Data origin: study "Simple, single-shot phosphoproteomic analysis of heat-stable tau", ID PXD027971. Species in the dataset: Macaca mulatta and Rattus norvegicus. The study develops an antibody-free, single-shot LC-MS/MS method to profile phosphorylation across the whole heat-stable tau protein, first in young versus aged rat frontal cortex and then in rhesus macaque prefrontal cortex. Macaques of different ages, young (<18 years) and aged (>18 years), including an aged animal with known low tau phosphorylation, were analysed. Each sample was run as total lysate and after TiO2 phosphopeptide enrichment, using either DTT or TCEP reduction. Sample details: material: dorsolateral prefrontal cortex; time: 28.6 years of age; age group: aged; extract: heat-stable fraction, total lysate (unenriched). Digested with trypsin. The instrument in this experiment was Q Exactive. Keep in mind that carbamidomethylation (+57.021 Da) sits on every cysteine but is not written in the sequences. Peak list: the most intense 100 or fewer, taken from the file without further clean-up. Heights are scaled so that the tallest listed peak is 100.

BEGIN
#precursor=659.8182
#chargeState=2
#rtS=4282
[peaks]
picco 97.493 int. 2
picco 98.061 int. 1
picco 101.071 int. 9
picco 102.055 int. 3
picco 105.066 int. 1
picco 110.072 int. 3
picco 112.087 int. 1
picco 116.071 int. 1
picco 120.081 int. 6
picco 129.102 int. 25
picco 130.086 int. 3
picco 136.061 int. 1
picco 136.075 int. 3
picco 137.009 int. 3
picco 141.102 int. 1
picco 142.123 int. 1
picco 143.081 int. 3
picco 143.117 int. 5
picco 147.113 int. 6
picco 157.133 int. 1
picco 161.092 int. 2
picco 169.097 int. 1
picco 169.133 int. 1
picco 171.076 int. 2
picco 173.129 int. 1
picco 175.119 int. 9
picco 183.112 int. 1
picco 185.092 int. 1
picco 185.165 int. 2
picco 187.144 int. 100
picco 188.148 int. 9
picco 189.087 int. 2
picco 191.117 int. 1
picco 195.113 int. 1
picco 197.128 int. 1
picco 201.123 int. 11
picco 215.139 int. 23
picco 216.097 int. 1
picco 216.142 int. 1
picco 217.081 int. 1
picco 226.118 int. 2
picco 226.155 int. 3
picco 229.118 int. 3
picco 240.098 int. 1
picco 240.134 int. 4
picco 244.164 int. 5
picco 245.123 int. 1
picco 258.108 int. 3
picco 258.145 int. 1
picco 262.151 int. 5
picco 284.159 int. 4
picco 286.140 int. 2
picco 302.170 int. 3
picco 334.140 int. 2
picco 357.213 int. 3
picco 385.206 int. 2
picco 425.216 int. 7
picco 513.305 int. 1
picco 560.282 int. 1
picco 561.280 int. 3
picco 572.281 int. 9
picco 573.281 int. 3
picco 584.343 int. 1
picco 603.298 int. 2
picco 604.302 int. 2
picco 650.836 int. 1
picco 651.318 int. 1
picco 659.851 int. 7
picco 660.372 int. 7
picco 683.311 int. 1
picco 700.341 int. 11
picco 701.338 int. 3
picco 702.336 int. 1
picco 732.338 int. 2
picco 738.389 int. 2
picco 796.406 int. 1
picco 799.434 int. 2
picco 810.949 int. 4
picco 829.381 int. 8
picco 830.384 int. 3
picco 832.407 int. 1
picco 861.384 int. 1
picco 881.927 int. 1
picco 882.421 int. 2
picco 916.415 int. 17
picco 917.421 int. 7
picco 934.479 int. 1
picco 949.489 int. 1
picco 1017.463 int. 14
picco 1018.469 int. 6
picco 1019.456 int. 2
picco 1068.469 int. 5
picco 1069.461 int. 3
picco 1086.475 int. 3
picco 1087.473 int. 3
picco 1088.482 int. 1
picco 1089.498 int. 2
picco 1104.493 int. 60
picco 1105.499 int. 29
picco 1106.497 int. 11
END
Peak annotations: y1 (175.119); y2 (262.151); y3 (425.216); y4 (572.281); y5 (700.341); y6 (829.381); y7 (916.415); y8 (1017.463); y9 (1104.493); b2 (215.139); b3 (302.170); y2-NH3 (245.123); y5-NH3 (683.311); y9-H2O (1086.475); y9-NH3 (1087.473); b2-H2O (197.128); b3-H2O (284.159); b4-H2O (385.206); a2 (187.144); int ST-CO (161.092); int ST-H2O (171.076); int LS-CO (173.129); int LS-H2O (183.112); int ST (189.087); int LS (201.123); int SE (217.081); int EQ-H2O (240.098); int EQ (258.108); Q immonium (101.071); E immonium (102.055); R-NH3 immonium (112.087); F immonium (120.081); Y immonium (136.075); a2 iso1 (188.148); b2 iso1 (216.142); y4 iso1 (573.281); y6 iso1 (830.384); y7 iso1 (917.421); y8 iso1 (1018.469); y9-NH3 iso1 (1088.482); y9 iso1 (1105.499); y9 iso2 (1106.497)
Likeliest peptide: TLSTSEQFYSR (99%)
PTMs: none; Chemical formula: C57H87N15O21; Monoisotopic mass: 1317.6201 Da; Precursor error: +1.3 ppm; Species: Macaca mulatta; Precursor neutral mass: 1317.622 Da; Residues whose order the peaks leave open: T1-L2